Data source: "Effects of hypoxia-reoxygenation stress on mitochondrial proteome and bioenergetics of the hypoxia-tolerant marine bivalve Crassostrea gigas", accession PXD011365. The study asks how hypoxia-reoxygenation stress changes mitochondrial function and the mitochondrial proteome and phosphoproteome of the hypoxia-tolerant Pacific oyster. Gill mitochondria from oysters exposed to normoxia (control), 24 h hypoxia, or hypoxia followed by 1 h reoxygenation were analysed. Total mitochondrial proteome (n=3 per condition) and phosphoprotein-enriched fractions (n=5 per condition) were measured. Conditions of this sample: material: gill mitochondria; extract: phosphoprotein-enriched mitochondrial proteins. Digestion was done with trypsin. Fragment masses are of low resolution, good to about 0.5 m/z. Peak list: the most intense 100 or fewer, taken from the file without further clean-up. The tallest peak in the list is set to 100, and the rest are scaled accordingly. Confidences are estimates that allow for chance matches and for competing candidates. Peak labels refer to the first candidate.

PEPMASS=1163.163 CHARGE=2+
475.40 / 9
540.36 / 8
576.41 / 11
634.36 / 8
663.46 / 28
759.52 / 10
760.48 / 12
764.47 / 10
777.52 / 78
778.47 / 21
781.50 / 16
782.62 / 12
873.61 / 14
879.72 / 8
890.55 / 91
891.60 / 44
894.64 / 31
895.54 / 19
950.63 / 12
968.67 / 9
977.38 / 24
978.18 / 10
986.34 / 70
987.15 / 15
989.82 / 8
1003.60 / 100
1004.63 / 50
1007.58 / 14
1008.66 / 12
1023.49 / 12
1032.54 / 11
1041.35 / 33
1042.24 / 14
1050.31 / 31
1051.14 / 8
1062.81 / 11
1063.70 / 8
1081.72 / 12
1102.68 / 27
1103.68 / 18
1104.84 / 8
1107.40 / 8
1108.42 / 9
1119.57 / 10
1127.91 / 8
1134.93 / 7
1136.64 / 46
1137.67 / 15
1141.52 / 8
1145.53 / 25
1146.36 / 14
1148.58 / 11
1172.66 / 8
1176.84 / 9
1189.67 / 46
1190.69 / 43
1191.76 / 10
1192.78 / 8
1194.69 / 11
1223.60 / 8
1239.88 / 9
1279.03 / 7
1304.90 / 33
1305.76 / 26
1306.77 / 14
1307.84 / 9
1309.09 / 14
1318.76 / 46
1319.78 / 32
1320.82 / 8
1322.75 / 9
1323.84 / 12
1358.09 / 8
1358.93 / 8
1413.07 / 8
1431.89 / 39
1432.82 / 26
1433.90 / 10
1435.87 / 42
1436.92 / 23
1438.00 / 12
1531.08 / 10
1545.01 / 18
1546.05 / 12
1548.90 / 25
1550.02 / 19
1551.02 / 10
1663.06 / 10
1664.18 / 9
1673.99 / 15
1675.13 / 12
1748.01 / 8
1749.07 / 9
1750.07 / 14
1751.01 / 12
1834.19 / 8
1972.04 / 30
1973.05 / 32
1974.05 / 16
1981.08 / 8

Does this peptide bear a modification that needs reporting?
No modification to report.

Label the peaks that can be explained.
475.40 is y4; 576.41 is y5 +T; 663.46 is y6 +S; 777.52 is y7 +N; 890.55 is y8 +L; 1003.60 is y9 +I; 1102.68 is y10 +V; 1189.67 is y11 +S; 1318.76 is y12 +E; 1431.89 is y13 +L; 1545.01 is y14 +I; 1673.99 is y15 +E; 986.34 is y18++ +PSL; 1050.31 is y19++ +Q; 781.50 is b7; 894.64 is b8 +I; 1007.58 is b9 +L; 1136.64 is b10 +E; 1223.60 is b11 +S; 1322.75 is b12 +V; 1435.87 is b13 +I; 1548.90 is b14 +L; 1663.06 is b15 +N; 1750.07 is b16 +S; 760.48 is y7-NH3; 1172.66 is y11-NH3; 634.36 is b6-H2O; 764.47 is b7-NH3; 989.82 is b9-H2O; 1119.57 is b10-NH3; 1834.19 is b17-NH3; 778.47 is y7 M+1; 891.60 is y8 M+1; 895.54 is b8 M+1; 1004.63 is y9 M+1; 1103.68 is y10 M+1; 1137.67 is b10 M+1; 1190.69 is y11 M+1; 1319.78 is y12 M+1; 1432.82 is y13 M+1; 1436.92 is b13 M+1; 1546.05 is y14 M+1; 1550.02 is b14 M+1; 1664.18 is b15 M+1; 1675.13 is y15 M+1; 1751.01 is b16 M+1

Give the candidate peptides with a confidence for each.
1) IIQPSLEILESVILNSTQLSK (99%)